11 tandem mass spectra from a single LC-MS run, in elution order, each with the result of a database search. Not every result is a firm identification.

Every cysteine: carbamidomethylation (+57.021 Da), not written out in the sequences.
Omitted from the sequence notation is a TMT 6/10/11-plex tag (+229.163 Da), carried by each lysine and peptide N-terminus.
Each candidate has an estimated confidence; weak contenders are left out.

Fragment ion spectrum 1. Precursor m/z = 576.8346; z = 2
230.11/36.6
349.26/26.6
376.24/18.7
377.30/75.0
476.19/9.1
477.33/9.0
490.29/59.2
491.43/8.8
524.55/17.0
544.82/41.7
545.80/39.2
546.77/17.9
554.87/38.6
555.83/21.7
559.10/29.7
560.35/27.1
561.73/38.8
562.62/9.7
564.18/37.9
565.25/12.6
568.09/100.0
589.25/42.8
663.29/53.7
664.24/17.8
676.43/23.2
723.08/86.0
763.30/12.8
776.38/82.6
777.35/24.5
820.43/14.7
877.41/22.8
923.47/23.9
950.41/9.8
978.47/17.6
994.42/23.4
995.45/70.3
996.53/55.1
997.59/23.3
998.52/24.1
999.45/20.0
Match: FLVSSGGTR, 99%
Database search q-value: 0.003
Observed mass: 1151.655 Da
Ion assignments: 568.09 (prec-H2O²⁺) | 776.38 (y8) | 377.30 (b1) | 490.29 (b2) | 663.29 (y7) | 589.25 (b3) | 564.18 (y6) | 349.26 (a1) | 777.35 (y8 iso1) | 676.43 (b4) | 877.41 (b7) | 664.24 (y7 iso1) | 978.47 (b8) | 820.43 (b6) | 763.30 (b5) | 565.25 (y6 iso1) | 491.43 (b2 iso1)

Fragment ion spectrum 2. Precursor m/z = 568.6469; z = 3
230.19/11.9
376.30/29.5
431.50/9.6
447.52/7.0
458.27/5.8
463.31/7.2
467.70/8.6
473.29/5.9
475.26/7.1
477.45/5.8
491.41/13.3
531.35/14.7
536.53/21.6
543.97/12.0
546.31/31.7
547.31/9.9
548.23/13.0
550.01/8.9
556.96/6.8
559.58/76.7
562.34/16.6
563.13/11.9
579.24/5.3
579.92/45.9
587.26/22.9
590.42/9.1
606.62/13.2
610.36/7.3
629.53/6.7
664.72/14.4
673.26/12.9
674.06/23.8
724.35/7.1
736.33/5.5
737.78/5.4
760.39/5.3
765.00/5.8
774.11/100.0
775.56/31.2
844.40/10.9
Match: EVEIAYSDVAK with a sodium ion in place of a proton (+21.982 Da); the site is not settled, 90%
Observed mass: 1702.919 Da
Ion assignments: 559.58 (y8²⁺) | 579.92 (b8²⁺) | 546.31 (y3) | 376.30 (y1) | 587.26 (b3) | 673.26 (y10²⁺) | 547.31 (y3 iso1) | 467.70 (b6²⁺ or y6²⁺) | 629.53 (b9²⁺) | 458.27 (b2)

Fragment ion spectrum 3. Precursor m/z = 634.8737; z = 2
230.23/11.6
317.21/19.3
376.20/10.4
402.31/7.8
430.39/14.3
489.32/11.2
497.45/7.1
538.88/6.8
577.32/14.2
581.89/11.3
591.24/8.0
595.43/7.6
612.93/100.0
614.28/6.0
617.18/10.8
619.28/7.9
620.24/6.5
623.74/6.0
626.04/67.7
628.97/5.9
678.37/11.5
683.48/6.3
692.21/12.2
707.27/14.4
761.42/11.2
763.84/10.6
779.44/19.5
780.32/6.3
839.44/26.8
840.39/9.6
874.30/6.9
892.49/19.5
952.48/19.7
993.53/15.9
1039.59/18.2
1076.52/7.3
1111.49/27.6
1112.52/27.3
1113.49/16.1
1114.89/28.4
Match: SLFTTLTTR, 99%
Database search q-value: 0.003
Observed mass: 1267.733 Da
Ion assignments: 626.04 (prec-H2O²⁺) | 839.44 (y7) | 952.48 (y8) | 779.44 (b5) | 892.49 (b6) | 317.21 (b1) | 993.53 (b7) | 430.39 (b2) | 577.32 (b3) | 678.37 (b4) | 761.42 (b5-H2O) | 840.39 (y7 iso1) | 591.24 (y5) | 402.31 (a2) | 1076.52 (b8-H2O) | 780.32 (b5 iso1)

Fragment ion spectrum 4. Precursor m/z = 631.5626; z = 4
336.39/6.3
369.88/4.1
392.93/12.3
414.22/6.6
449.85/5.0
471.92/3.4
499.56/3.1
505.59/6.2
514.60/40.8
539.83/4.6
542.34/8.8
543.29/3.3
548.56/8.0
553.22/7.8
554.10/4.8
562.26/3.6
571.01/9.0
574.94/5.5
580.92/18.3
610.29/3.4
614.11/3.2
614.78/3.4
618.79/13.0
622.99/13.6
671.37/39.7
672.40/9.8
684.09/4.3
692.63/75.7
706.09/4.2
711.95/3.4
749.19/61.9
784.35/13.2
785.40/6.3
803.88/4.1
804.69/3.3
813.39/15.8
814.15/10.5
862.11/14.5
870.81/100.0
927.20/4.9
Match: IAQELNELDYYDSHNVNTR, 99%
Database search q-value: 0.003
Observed mass: 2522.221 Da
Ion assignments: 870.81 (y14²⁺) | 692.63 (y11²⁺) | 749.19 (y12²⁺) | 514.60 (a3 or b7²⁺) | 671.37 (b4) | 580.92 (y14³⁺) | 813.39 (y13²⁺) | 784.35 (b5) | 392.93 (b5²⁺) | 672.40 (b4 iso1) | 571.01 (b8²⁺) | 542.34 (b3) | 553.22 (y9²⁺) | 785.40 (b5 iso1) | 543.29 (b3 iso1)

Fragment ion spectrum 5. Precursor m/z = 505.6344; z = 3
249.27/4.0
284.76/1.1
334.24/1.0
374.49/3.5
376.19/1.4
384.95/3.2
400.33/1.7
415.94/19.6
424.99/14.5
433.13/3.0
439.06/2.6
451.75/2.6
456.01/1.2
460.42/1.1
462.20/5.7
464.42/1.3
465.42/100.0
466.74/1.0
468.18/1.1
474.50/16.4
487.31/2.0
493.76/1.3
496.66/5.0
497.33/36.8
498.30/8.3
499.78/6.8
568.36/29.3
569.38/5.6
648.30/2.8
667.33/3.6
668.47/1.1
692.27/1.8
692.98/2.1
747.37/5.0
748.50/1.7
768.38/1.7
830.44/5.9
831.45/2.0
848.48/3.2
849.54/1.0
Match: SLFAVTVAPPGAR, 99%
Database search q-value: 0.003
Observed mass: 1513.881 Da
Ion assignments: 465.42 (b7-H2O²⁺) | 497.33 (y5) | 568.36 (y6) | 415.94 (b6-H2O²⁺) | 474.50 (b7²⁺) | 424.99 (b6²⁺) | 498.30 (y5 iso1) | 499.78 (prec-H2O³⁺) | 830.44 (b6-H2O) | 569.38 (y6 iso1) | 747.37 (b5) | 249.27 (y5²⁺) | 667.33 (y7) | 848.48 (b6) | 384.95 (y8²⁺) | 648.30 (b4) | 831.45 (b6-H2O iso1) | 748.50 (b5 iso1) | 668.47 (y7 iso1) | 849.54 (b6 iso1)

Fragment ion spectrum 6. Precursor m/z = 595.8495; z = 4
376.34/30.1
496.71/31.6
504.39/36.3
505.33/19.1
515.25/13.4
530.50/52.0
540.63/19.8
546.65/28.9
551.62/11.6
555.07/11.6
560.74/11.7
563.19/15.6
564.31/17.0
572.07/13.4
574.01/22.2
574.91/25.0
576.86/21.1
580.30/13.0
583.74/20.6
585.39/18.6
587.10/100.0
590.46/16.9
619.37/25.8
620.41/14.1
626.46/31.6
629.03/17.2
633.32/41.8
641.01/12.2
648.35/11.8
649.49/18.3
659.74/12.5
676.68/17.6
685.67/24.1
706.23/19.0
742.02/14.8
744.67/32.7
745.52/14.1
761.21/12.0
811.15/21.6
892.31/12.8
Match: YAITTLHNLLLHQEGAK, 99%
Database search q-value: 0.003
Observed mass: 2379.369 Da
Ion assignments: 633.32 (y4) | 504.39 (y3) | 744.67 (y11²⁺) | 626.46 (b14³⁺) | 376.34 (y1) | 619.37 (y9²⁺) | 685.67 (b10²⁺) | 676.68 (y10²⁺ or b10-H2O²⁺) | 629.03 (b9²⁺) | 742.02 (b11²⁺) | 515.25 (b7²⁺)

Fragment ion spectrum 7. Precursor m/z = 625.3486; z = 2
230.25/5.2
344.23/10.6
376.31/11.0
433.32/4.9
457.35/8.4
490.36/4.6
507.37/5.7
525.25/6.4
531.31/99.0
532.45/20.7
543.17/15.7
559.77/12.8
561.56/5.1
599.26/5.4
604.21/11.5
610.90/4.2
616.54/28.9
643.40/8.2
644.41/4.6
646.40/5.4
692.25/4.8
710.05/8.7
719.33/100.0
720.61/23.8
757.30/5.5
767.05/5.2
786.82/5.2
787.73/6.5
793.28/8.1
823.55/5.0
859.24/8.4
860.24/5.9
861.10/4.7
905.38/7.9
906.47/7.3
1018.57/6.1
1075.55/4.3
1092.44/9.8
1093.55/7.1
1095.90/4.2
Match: NIFDWLGR, 99%
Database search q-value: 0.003
Observed mass: 1248.683 Da
Ion assignments: 719.33 (b4) | 531.31 (y4) | 616.54 (prec-H2O²⁺) | 532.45 (y4 iso1) | 604.21 (b3) | 344.23 (b1) | 457.35 (b2) | 793.28 (y6) | 905.38 (b5) | 1018.57 (b6) | 646.40 (y5) | 1075.55 (b7)

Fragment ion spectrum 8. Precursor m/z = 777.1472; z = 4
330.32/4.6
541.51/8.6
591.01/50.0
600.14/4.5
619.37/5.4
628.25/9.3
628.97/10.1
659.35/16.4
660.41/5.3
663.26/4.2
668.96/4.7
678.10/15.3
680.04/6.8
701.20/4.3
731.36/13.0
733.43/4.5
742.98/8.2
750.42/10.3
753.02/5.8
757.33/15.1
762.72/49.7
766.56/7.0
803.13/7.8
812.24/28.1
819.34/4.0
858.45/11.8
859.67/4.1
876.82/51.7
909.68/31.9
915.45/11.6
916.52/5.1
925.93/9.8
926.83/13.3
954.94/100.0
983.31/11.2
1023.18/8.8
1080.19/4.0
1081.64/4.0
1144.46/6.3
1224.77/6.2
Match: LEGDLTGPSVGVEVPDVELECPDAK and a sodium ion in place of a proton (+21.982 Da), position not fixed by the fragments, 40% or none of these, 60%
Observed mass: 3104.560 Da
Ion assignments: 954.94 (y15²⁺) | 876.82 (y13²⁺) | 762.72 (y11²⁺) | 812.24 (y12²⁺) | 659.35 (y4) | 678.10 (b12²⁺) | 757.33 (b5) | 858.45 (b6) | 915.45 (b7) | 925.93 (y14²⁺) | 628.25 (b11²⁺) | 1023.18 (b18²⁺) | 660.41 (y4 iso1) | 916.52 (b7 iso1) | 668.96 (b12-H2O²⁺) | 330.32 (y4²⁺) | 733.43 (b13-H2O²⁺) | 1081.64 (b9-H2O) | 819.34 (y5)

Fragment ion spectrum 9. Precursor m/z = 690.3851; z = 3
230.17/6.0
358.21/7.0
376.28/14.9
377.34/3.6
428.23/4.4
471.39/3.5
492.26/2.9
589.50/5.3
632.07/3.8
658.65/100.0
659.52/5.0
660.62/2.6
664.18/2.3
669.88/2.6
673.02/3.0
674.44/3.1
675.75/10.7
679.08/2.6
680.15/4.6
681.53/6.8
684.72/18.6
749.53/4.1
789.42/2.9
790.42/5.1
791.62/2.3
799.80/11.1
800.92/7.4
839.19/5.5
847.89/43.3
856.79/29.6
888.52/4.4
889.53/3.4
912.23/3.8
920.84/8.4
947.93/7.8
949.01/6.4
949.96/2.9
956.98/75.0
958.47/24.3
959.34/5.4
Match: QITGLLWNLSSNDK with a sodium ion in place of a proton (+21.982 Da); the site is not settled, 35% or none of these, 65%
Observed mass: 2068.133 Da
Ion assignments: 847.89 (b13²⁺) | 856.79 (y13²⁺) | 684.72 (prec-H2O³⁺) | 376.28 (y1) | 799.80 (y12²⁺) | 749.53 (y11²⁺) | 377.34 (y1 iso1) | 471.39 (b2)

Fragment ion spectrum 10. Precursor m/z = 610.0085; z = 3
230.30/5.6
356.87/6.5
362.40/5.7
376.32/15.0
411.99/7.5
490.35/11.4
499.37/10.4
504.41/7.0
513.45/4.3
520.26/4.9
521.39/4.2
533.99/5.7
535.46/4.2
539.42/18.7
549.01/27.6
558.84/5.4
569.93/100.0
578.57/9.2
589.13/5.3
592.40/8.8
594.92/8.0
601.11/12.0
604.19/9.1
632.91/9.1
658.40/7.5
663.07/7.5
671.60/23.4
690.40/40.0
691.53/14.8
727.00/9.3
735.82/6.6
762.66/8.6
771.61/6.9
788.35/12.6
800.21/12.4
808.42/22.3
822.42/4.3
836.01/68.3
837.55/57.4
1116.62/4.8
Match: GLLAGNVFDWGAK, carrying a sodium ion in place of a proton (+21.982 Da) at an undetermined site, 40% or none of these, 60%
Observed mass: 1827.004 Da
Ion assignments: 569.93 (b9²⁺) | 690.40 (y4) | 376.32 (y1) | 727.00 (b12²⁺) | 604.19 (prec-H2O³⁺) | 762.66 (y12-H2O²⁺) | 658.40 (y10²⁺) | 663.07 (b10²⁺) | 504.41 (y3) | 771.61 (y12²⁺) | 513.45 (b3)

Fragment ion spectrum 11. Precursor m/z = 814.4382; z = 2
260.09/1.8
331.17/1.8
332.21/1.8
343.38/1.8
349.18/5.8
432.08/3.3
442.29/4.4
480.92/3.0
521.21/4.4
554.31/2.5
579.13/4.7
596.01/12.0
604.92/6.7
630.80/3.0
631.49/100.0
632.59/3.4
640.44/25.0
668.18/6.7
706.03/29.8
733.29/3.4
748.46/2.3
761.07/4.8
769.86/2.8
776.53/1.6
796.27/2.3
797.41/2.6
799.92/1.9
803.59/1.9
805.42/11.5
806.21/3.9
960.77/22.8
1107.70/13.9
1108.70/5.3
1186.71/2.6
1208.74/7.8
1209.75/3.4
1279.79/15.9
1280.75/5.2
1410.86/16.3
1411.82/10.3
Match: LVYQNIFTAMQA, 99%
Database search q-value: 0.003
Observed mass: 1626.862 Da
Ion assignments: 960.77 (b6) | 1410.86 (b10) | 1279.79 (b9) | 1107.70 (b7) | 805.42 (prec-H2O²⁺) | 1411.82 (b10 iso1) | 1208.74 (b8) | 668.18 (y6) | 349.18 (y3) | 1108.70 (b7 iso1) | 1280.75 (b9 iso1) | 442.29 (b2) | 521.21 (y5) | 1209.75 (b8 iso1) | 733.29 (b4) | 1186.71 (y10) | 332.21 (y3-NH3) | 331.17 (y3-H2O) | 343.38 (b1)

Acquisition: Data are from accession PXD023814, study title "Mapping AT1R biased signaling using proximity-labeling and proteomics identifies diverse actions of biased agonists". Sample organism: Homo sapiens. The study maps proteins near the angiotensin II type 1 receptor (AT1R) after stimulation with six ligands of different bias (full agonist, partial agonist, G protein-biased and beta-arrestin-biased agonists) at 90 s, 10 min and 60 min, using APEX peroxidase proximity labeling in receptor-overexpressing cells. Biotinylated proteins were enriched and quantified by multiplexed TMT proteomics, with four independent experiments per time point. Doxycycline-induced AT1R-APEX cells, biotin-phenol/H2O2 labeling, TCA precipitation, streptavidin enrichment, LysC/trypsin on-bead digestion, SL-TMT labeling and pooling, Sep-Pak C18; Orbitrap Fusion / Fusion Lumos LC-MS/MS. Protease: trypsin. The technique used to fragment the peptides was CID. Fragment masses are of low resolution, good to about 0.5 m/z.